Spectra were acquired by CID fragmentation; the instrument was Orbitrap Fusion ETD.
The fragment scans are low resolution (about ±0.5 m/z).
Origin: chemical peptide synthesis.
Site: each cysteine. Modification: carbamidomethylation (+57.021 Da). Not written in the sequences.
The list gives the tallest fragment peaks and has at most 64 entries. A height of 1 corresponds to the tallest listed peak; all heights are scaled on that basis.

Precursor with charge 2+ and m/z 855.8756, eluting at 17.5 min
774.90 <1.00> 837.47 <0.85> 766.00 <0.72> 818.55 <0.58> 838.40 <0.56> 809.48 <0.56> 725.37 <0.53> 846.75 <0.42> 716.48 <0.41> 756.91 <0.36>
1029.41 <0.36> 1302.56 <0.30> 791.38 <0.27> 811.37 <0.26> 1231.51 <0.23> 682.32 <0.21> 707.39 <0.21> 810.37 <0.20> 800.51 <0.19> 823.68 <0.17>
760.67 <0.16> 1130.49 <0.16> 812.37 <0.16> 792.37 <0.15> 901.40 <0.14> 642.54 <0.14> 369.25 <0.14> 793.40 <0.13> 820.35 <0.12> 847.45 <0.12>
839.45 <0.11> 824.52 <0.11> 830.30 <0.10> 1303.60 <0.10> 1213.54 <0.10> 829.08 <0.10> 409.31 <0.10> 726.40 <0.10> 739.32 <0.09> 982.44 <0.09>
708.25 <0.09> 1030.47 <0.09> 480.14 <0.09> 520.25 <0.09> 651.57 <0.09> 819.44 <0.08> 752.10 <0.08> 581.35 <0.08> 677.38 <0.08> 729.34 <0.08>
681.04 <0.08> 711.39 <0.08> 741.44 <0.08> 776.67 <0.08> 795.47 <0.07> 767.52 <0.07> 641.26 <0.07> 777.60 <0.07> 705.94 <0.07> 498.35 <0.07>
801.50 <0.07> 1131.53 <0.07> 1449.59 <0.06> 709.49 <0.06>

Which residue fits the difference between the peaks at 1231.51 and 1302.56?
The separation is 71.05, consistent with alanine (A) at residue mass 71.04.

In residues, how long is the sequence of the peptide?
The peptide is 18 residues long.

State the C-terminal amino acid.
Glycine, symbol G.

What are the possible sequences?
ASASGHMSTAQTTAM(ox)VSG (confidence 0.99)

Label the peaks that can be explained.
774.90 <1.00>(b(16)++) 837.47 <0.85>(unassigned) 766.00 <0.72>(unassigned) 818.55 <0.58>(b(17)++) 838.40 <0.56>(unassigned) 809.48 <0.56>(unassigned) 725.37 <0.53>(b(15)++) 846.75 <0.42>(parent-H2O++) 716.48 <0.41>(unassigned) 756.91 <0.36>(unassigned)
1029.41 <0.36>(b(11)) 1302.56 <0.30>(b(14)) 791.38 <0.27>(unassigned) 811.37 <0.26>(y(17)-H2O++) 1231.51 <0.23>(b(13)) 682.32 <0.21>(y(7)) 707.39 <0.21>(unassigned) 810.37 <0.20>(y(8)) 800.51 <0.19>(unassigned) 823.68 <0.17>(unassigned)
760.67 <0.16>(unassigned) 1130.49 <0.16>(b(12)) 812.37 <0.16>(unassigned) 792.37 <0.15>(unassigned) 901.40 <0.14>(b(10)) 642.54 <0.14>(unassigned) 369.25 <0.14>(unassigned) 793.40 <0.13>(unassigned) 820.35 <0.12>(y(17)++) 847.45 <0.12>(unassigned)
839.45 <0.11>(unassigned) 824.52 <0.11>(unassigned) 830.30 <0.10>(b(9)) 1303.60 <0.10>(b(14) M+1) 1213.54 <0.10>(b(13)-H2O) 829.08 <0.10>(unassigned) 409.31 <0.10>(y(4)) 726.40 <0.10>(unassigned) 739.32 <0.09>(unassigned) 982.44 <0.09>(y(10))
708.25 <0.09>(unassigned) 1030.47 <0.09>(b(11) M+1) 480.14 <0.09>(y(5)) 520.25 <0.09>(unassigned) 651.57 <0.09>(unassigned) 819.44 <0.08>(unassigned) 752.10 <0.08>(unassigned) 581.35 <0.08>(y(6)) 677.38 <0.08>(unassigned) 729.34 <0.08>(b(8))
681.04 <0.08>(unassigned) 711.39 <0.08>(b(8)-H2O) 741.44 <0.08>(y(15)++) 776.67 <0.08>(unassigned) 795.47 <0.07>(unassigned) 767.52 <0.07>(unassigned) 641.26 <0.07>(unassigned) 777.60 <0.07>(unassigned) 705.94 <0.07>(unassigned) 498.35 <0.07>(unassigned)
801.50 <0.07>(unassigned) 1131.53 <0.07>(b(12) M+1) 1449.59 <0.06>(b(15)) 709.49 <0.06>(unassigned)

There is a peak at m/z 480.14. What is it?
For m/z 480.14, the assignment is y(5): the last 5 residues (AMVSG), charge 1+.

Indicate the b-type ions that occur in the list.
b8, b9, b10, b11, b12, b13, b14, b15, b16 and b17.